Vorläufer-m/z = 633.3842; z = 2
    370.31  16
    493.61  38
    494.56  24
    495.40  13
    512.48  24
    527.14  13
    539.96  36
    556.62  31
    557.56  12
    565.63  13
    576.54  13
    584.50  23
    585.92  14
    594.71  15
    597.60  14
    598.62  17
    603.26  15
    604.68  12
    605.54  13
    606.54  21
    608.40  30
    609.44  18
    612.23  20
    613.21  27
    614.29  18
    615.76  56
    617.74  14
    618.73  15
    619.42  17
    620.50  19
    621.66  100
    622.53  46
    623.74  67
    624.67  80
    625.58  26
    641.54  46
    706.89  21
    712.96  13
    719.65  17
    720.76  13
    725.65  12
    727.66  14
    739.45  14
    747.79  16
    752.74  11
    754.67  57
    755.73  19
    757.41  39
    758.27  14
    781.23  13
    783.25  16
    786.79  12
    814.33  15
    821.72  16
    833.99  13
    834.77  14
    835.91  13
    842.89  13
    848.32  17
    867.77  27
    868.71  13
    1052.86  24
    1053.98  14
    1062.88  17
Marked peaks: 512.48 = b5 | 527.14 = y11(2+) | 576.54 = y12(2+) | 584.50 = y6 | 624.67 = p-18(2+) | 641.54 = y7 | 754.67 = y8 | 755.73 = y8 13C | 867.77 = y9 | 868.71 = y9 13C | 1052.86 = y11 | 1053.98 = y11 13C | 1062.88 = b11
Peptide candidates:
  NVNAIIGPALVGK 0.98
Mass error: +2.8 ppm
Explained intensity: 25%
Observed mass: 1264.754 Da
Specificity: one end was not made by the enzyme
Order not shown by the fragments: N3-A4, P8-V11, G12-K13

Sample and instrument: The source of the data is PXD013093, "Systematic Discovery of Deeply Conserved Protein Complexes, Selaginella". The specimen is from Selaginella moellendorffii. Peptides were produced with trypsin as the protease. For these measurements the instrument was Orbitrap Fusion Lumos. MS2 resolution: low (0.5 m/z tolerance).